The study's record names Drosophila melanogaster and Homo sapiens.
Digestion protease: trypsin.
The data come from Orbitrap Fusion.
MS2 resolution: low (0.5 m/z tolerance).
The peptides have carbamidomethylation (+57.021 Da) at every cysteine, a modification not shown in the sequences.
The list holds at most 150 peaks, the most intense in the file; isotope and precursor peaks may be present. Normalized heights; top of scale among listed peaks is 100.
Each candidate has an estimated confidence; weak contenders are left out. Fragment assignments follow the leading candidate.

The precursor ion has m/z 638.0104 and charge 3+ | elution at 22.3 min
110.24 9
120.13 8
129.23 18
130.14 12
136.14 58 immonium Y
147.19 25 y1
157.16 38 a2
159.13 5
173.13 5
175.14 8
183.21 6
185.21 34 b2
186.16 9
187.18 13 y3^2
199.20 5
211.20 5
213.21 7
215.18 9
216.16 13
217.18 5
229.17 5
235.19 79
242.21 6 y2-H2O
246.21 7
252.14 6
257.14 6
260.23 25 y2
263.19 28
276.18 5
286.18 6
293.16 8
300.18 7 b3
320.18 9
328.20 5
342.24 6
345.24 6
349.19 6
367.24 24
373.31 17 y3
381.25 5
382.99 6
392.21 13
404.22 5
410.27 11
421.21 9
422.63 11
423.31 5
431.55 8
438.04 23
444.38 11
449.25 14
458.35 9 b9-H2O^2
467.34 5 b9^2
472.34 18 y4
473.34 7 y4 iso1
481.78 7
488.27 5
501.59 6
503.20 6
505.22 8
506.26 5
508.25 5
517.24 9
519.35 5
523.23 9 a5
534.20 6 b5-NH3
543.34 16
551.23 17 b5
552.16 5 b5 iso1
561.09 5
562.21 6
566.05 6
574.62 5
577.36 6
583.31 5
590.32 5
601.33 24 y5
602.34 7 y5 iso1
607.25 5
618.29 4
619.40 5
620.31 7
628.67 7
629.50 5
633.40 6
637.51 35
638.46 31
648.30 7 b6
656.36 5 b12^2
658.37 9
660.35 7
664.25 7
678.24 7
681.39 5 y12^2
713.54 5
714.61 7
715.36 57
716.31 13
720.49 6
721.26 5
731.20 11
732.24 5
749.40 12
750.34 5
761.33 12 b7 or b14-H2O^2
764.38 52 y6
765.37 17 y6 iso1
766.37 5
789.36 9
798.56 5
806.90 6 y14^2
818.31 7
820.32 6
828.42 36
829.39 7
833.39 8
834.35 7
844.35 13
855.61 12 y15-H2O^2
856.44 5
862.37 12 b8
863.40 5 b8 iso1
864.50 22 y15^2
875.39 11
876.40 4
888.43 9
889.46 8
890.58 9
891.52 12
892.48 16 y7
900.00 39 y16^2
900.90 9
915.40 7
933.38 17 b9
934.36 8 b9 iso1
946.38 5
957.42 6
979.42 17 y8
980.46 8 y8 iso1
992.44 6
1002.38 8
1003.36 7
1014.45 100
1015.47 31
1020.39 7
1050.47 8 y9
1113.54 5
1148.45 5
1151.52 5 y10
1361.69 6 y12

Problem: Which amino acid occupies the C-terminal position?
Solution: Lysine [K].

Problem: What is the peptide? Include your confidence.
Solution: LADNHPLTASQYEVILK
Estimated probability: 99%

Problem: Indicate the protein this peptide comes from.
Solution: HL05936p (Neos, Q7KLX0, Drosophila melanogaster), residues 272 to 288.

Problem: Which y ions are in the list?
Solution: y1, y2, y3, y4, y5, y6, y7, y8, y9, y10, y12, y14, y15 and y16.